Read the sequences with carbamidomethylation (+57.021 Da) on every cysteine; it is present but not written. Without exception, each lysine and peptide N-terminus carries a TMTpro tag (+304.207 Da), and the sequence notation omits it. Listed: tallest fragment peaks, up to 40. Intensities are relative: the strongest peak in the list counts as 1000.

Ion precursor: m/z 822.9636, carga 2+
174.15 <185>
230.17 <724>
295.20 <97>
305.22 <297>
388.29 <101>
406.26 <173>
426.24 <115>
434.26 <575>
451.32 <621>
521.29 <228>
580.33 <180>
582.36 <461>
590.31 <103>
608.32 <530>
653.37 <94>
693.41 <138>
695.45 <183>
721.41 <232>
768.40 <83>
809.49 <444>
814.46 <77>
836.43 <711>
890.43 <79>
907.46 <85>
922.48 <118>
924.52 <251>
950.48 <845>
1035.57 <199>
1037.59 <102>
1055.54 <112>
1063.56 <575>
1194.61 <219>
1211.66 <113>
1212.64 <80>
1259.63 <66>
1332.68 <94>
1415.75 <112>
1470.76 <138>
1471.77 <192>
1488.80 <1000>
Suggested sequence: ESSIDNLMK (confidence 99%)
Error: +4.7 ppm
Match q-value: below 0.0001
Protein match: Protein S100-A5 (S100a5, P63084)
Organism: Mus musculus
Order not fixed by the main ion series: none
Peaks accounted for:
174.15 <185> (unknown)
230.17 <724> (unknown)
295.20 <97> (unknown)
305.22 <297> (intact tag)
388.29 <101> (unknown)
406.26 <173> (a(1))
426.24 <115> (unknown)
434.26 <575> (b(1))
451.32 <621> (y(1))
521.29 <228> (b(2))
580.33 <180> (a(3))
582.36 <461> (y(2))
590.31 <103> (b(3)-H2O)
608.32 <530> (b(3))
653.37 <94> (unknown)
693.41 <138> (unknown)
695.45 <183> (y(3))
721.41 <232> (b(4))
768.40 <83> (unknown)
809.49 <444> (y(4))
814.46 <77> (parent-NH3^2)
836.43 <711> (b(5))
890.43 <79> (unknown)
907.46 <85> (unknown)
922.48 <118> (unknown)
924.52 <251> (y(5))
950.48 <845> (b(6))
1035.57 <199> (a(7))
1037.59 <102> (y(6))
1055.54 <112> (unknown)
1063.56 <575> (b(7))
1194.61 <219> (b(8))
1211.66 <113> (y(8))
1212.64 <80> (unknown)
1259.63 <66> (unknown)
1332.68 <94> (unknown)
1415.75 <112> (unknown)
1470.76 <138> (unknown)
1471.77 <192> (unknown)
1488.80 <1000> (unknown)

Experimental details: The origin of the sample is Mus musculus. Conditions of this sample: material: medial prefrontal cortex. Digestion protease: trypsin. Measurements were performed with Orbitrap Fusion Lumos as the instrument.